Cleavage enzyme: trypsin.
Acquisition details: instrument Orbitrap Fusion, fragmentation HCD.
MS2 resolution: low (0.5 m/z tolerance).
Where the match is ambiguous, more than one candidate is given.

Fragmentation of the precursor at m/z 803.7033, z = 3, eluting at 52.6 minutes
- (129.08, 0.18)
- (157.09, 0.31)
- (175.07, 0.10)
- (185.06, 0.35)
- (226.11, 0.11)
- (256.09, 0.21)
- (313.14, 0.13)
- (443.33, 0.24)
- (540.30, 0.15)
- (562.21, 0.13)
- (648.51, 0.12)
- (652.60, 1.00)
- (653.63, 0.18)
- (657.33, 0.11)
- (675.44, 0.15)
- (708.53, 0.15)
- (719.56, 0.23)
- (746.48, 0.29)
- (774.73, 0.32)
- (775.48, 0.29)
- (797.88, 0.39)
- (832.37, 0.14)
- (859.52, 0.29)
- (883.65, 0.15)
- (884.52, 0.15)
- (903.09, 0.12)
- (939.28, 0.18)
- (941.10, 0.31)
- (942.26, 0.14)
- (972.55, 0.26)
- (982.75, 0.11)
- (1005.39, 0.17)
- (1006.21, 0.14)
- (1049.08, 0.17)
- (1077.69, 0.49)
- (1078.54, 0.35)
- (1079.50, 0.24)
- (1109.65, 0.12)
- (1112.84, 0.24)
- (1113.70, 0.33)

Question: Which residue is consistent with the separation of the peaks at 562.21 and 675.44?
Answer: The spacing of 113.23 matches leucine or isoleucine (L/I), whose residue mass is 113.08.

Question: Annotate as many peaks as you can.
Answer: 175.07 is y1; 562.21 is y5; 675.44 is y6; 746.48 is y7; 859.52 is y8; 972.55 is y9; 1109.65 is y10; 652.60 is y12++; 883.65 is y16++; 941.10 is y17++; 1005.39 is y18++; 1049.08 is y19++; 1077.69 is y20++; 1112.84 is y21++; 185.06 is b2; 256.09 is b3; 313.14 is b4; 719.56 is b14++; 657.33 is y6-H2O; 157.09 is a2 or y1-H2O; 774.73 is y14++ or y22+++; 832.37 is b16++ or y15++; 797.88 is precursor-H2O+++

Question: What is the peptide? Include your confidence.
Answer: SPAGSEDCDDEPPHLIALSSVNR
Estimated confidence: 99%

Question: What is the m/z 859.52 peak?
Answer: It is y8 at m/z 859.52: the last 8 residues (IALSSVNR), charge 1+.

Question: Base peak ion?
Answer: The ion at m/z 652.60 is y12++, corresponding to the last 12 residues (PPHLIALSSVNR), charge 2+.

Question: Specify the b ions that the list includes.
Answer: b2, b3, b4 and b14.

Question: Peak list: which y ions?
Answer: y1, y5, y6, y7, y8, y9, y10, y12, y16, y17, y18, y19, y20 and y21.